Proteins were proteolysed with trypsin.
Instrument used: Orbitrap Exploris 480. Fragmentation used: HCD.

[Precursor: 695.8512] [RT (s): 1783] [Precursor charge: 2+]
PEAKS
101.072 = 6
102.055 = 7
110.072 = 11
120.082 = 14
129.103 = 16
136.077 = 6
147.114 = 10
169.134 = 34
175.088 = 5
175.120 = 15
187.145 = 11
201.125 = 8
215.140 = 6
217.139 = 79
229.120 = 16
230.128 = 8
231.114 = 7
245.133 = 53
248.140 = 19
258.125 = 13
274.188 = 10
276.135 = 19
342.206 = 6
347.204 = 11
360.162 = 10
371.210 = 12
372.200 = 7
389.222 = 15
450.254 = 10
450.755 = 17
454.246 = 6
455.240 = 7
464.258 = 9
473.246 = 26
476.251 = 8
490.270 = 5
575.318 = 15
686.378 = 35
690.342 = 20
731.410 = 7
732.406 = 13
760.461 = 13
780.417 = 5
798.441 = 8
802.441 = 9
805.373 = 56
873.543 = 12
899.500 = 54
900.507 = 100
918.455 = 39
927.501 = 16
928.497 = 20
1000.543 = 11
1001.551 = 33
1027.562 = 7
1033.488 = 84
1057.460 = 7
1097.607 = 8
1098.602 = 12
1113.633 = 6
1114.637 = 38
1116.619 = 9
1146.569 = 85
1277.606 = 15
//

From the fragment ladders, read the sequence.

Precursor at m/z 695.8512 and 2+, hence neutral mass 1389.688 Da.

y ladder, read from the C-terminal end, beginning with water plus a proton (19.018):
y1 175.120: +156.102 = R
y3 347.204: +172.084 = a gap, perhaps A + T
y4 476.251: +129.047 = E
y5 575.318: +99.067 = V
y6 690.342: +115.024 = D
y7 805.373: +115.031 = D
y8 918.455: +113.082 = L/I
y9 1033.488: +115.033 = D
y10 1146.569: +113.081 = L/I
y11 1277.606: +131.037 = M
Subtracting the last y ion from MH+: 113.09 = L/I

The b-ion series, read from the N-terminus, with a start of 1.007 (one proton):
b2 245.133: +244.126 = a gap, perhaps F + P, or L/I + M
b4 473.246: +228.113 = a gap, perhaps D + L/I, or E + V, or M + P

Reading, N- to C-terminus: LMLDLDDVE(172.084 Da)R (unresolved stretches are given as masses). L stands for leucine or isoleucine, which have the same mass.

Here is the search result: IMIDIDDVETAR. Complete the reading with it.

Gap 172.084 -> TA (172.085)
The whole peptide comes to 1389.681 Da, against 1389.688 measured.

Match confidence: 0.99
Peak annotations: 102.055 (Imm-E), 175.120 (y1+), 201.125 (internal ID-CO), 217.139 (a2+), 229.120 (internal ID), 245.133 (b2+), 342.206 (internal IDI), 347.204 (y3+), 360.162 (internal MID), 455.240 (b4-H2O+), 473.246 (b4+), 476.251 (y4+), 575.318 (y5+), 690.342 (y6+), 805.373 (y7+), 918.455 (y8+), 1033.488 (y9+), 1146.569 (y10+), 1277.606 (y11+)
Probable co-eluting peptide: QFLTPASIEAGVR [z=2] - 274.188 (y2+), 276.135 (b2+), 389.222 (b3+), 490.270 (b4+), 731.410 (y7+), 802.441 (y8+), 899.500 (y9+), 1000.543 (y10+), 1113.633 (y11+)